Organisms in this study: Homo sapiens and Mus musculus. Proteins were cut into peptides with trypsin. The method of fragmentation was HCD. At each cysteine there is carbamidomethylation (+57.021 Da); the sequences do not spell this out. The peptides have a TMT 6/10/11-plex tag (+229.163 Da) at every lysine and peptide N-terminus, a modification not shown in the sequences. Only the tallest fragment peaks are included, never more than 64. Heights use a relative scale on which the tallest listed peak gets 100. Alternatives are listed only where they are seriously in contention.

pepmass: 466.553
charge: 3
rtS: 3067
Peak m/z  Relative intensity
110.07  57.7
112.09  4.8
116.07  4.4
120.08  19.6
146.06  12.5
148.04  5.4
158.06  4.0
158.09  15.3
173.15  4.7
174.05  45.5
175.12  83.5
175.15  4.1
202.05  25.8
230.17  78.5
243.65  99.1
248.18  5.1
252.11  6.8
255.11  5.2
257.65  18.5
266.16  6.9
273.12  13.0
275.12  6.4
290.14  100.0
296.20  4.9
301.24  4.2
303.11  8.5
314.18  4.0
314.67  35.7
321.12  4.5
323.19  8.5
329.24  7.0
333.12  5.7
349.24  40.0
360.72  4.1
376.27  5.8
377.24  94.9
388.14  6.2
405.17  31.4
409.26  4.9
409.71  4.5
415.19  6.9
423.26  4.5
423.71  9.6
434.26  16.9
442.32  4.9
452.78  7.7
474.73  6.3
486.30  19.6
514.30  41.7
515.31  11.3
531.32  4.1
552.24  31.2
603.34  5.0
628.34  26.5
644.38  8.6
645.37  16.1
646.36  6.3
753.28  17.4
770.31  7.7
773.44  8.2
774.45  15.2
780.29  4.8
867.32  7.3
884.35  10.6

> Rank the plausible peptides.
FHNW[Dioxidation]FDDR
ID confidence: strong

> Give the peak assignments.
y(1) = 175.12 | y(2) = 290.14 | y(3) = 405.17 | y(4) = 552.24 | y(5) = 770.31 | y(6) = 884.35 | b(1) = 377.24 | b(2) = 514.30 | b(2)++ = 257.65 | b(3) = 628.34 | b(3)++ = 314.67 | b(4)++ = 423.71 | y(1)-NH3 = 158.09 | y(2)-NH3 = 273.12 | y(3)-NH3 = 388.14 | y(5)-NH3 = 753.28 | y(6)-NH3 = 867.32 | b(4)-NH3++ = 415.19 | a(1) = 349.24 | a(2) = 486.30 | internal HN = 252.11 | internal NW[Dioxidation] = 333.12 | imm. H = 110.07 | imm. R-NH3 = 112.09 | imm. F = 120.08 | intact tag = 230.17

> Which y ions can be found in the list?
y1, y2, y3, y4, y5 and y6.

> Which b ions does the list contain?
b1, b2, b3 and b4.

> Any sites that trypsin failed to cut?
Missed sites: 0.